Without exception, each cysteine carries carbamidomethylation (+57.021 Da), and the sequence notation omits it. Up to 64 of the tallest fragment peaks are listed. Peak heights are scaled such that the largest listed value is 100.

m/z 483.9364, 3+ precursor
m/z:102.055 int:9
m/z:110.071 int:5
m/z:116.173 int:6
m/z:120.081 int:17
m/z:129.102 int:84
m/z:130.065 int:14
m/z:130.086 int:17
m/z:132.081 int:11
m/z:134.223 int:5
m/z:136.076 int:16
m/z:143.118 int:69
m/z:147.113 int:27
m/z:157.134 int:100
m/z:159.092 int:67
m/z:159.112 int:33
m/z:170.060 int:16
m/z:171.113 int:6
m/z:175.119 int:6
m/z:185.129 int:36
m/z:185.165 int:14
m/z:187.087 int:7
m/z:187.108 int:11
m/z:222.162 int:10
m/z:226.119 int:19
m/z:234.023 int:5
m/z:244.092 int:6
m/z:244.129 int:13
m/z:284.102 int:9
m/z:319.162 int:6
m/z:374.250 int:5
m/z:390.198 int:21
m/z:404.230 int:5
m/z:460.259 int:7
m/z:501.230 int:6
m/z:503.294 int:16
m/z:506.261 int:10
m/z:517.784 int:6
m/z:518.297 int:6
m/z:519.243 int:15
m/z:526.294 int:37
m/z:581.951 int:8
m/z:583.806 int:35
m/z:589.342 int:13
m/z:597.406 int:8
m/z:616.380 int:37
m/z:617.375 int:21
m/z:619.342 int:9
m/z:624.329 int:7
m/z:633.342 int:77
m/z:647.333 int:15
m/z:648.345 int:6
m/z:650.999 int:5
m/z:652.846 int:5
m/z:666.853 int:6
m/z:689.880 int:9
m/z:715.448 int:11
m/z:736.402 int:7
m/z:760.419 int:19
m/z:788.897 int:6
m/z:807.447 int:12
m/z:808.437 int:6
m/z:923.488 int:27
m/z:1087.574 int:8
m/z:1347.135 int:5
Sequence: ALVDKYLKEAGDK
Confidence: 99%
Elemental formula: C65H108N16O21; Calculated mass: 1448.7875 Da; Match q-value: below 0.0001; Taxon: Staphylococcus aureus; Neutral mass: 1448.787 Da; Order not shown by the fragments: G11-D12
Annotation:
m/z:102.055 int:9 label:immonium E
m/z:110.071 int:5 label:none
m/z:116.173 int:6 label:none
m/z:120.081 int:17 label:none
m/z:129.102 int:84 label:y1-H2O+
m/z:130.065 int:14 label:none
m/z:130.086 int:17 label:y1-NH3+
m/z:132.081 int:11 label:none
m/z:134.223 int:5 label:none
m/z:136.076 int:16 label:immonium Y
m/z:143.118 int:69 label:none
m/z:147.113 int:27 label:y1+
m/z:157.134 int:100 label:a2+
m/z:159.092 int:67 label:none
m/z:159.112 int:33 label:none
m/z:170.060 int:16 label:none
m/z:171.113 int:6 label:none
m/z:175.119 int:6 label:none
m/z:185.129 int:36 label:b2+
m/z:185.165 int:14 label:none
m/z:187.087 int:7 label:y4-NH3++
m/z:187.108 int:11 label:none
m/z:222.162 int:10 label:none
m/z:226.119 int:19 label:none
m/z:234.023 int:5 label:none
m/z:244.092 int:6 label:internal AGD
m/z:244.129 int:13 label:y2-H2O+
m/z:284.102 int:9 label:none
m/z:319.162 int:6 label:y3+
m/z:374.250 int:5 label:none
m/z:390.198 int:21 label:y4+
m/z:404.230 int:5 label:none
m/z:460.259 int:7 label:y12+++
m/z:501.230 int:6 label:y5-H2O+
m/z:503.294 int:16 label:none
m/z:506.261 int:10 label:internal VDKY
m/z:517.784 int:6 label:y9-NH3++
m/z:518.297 int:6 label:none
m/z:519.243 int:15 label:y5+
m/z:526.294 int:37 label:y9++
m/z:581.951 int:8 label:none
m/z:583.806 int:35 label:y10++
m/z:589.342 int:13 label:none
m/z:597.406 int:8 label:none
m/z:616.380 int:37 label:none
m/z:617.375 int:21 label:none
m/z:619.342 int:9 label:none
m/z:624.329 int:7 label:y11-H2O++
m/z:633.342 int:77 label:y11++
m/z:647.333 int:15 label:y6+
m/z:648.345 int:6 label:none
m/z:650.999 int:5 label:none
m/z:652.846 int:5 label:none
m/z:666.853 int:6 label:none
m/z:689.880 int:9 label:y12++
m/z:715.448 int:11 label:none
m/z:736.402 int:7 label:none
m/z:760.419 int:19 label:y7+
m/z:788.897 int:6 label:none
m/z:807.447 int:12 label:none
m/z:808.437 int:6 label:none
m/z:923.488 int:27 label:y8+
m/z:1087.574 int:8 label:none
m/z:1347.135 int:5 label:none
Apparently also in the isolation window: GLWNEDKENEVIERAK, 4+, precursor 483.25. Ions: 171.113 is b2+; 374.250 is y3+; 503.294 is y4+; 616.380 is y5+; 715.448 is y6+; 1087.574 is y9+

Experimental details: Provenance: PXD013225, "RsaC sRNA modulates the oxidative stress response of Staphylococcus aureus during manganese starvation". Species of origin: Staphylococcus aureus. Recorded for this sample: material: cytoplasmic proteins; method: label-free nanoLC-MS/MS. Digestion was done with trypsin.